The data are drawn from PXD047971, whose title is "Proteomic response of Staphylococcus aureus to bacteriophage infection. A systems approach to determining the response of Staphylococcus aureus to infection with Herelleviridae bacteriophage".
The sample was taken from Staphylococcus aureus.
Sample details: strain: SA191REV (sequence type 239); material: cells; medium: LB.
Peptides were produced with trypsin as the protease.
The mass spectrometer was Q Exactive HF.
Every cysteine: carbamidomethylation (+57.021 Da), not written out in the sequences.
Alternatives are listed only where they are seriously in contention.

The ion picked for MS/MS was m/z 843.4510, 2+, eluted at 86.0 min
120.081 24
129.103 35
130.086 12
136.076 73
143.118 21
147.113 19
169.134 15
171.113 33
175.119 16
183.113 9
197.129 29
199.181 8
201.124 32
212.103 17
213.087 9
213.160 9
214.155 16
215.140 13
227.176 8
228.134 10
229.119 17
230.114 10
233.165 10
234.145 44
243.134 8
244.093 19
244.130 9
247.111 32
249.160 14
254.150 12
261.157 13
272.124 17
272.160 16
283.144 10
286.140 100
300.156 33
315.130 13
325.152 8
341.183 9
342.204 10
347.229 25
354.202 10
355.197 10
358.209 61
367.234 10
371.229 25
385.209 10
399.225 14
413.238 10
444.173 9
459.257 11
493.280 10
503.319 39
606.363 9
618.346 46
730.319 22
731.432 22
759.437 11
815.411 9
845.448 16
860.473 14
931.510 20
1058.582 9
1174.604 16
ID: VADLLNEAELN(deam)GVISK - 99%
Calculated monoisotopic mass: 1684.8883 Da
Precursor mass error: -0.5 ppm
Intensity explained: 47%
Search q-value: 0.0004
Measured neutral mass: 1684.887 Da
Ions assigned: 129.103 y1-H2O+, 130.086 y1-NH3+, 143.118 a2+, 147.113 y1+, 171.113 b2+, 234.145 y2+, 272.124 int. N(deam)GV, 286.140 b3+, 300.156 int. ADL, 315.130 int. NEA, 342.204 int. DLL, 347.229 y3+, 371.229 a4+, 385.209 int. LN(deam)GV, 399.225 b4+, 413.238 int. ADLL, 444.173 int. NEAE, 503.319 y5+, 618.346 y6+, 731.432 y7+, 860.473 y8+, 931.510 y9+, 1174.604 y11+